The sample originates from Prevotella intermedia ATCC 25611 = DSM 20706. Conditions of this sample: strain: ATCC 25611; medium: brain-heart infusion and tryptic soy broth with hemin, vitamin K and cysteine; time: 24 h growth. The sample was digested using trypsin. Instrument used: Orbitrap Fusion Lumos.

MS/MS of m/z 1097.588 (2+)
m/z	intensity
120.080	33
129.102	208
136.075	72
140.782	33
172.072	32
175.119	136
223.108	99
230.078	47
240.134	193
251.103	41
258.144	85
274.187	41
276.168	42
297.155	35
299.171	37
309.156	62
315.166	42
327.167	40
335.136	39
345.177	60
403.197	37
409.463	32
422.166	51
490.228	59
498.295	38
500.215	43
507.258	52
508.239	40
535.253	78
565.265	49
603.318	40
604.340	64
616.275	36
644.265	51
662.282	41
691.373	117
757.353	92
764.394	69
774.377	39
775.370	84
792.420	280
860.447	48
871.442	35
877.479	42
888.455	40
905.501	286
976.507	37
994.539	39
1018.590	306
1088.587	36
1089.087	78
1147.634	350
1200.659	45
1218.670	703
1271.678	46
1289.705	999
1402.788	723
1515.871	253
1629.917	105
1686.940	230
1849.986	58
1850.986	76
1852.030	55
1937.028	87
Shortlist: {"EKSYGNLLAAELLTSSLQTR": "99%"}
Modifications: none
Monoisotopic mass: 2193.1641 Da
Bond coverage: 16 of 19
Neutral mass: 2193.161 Da
Assigned peaks:
1289.705 y12
1402.788 y13
1218.670 y11
1147.634 y10
1018.590 y9
905.501 y8
792.420 y7
1515.871 y14
1686.940 y16
240.134 b2-18
175.119 y1
691.373 y6
1629.917 y15
223.108 int(SY-28)
1937.028 y18
258.144 b2
1089.087 precursor-18^2+ isotope
1850.986 y17 isotope
136.075 imm. Y
604.340 y5
345.177 b3
490.228 b4-18
1849.986 y17
422.166 int(SYGN)
565.265 b5
1200.659 y11-18
276.168 y2
251.103 int(SY)
662.282 b6-17
327.167 b3-18
508.239 b4
335.136 int(YGN)
774.377 b7-18
976.507 b9
1088.587 precursor-18^2+
172.072 int(GN)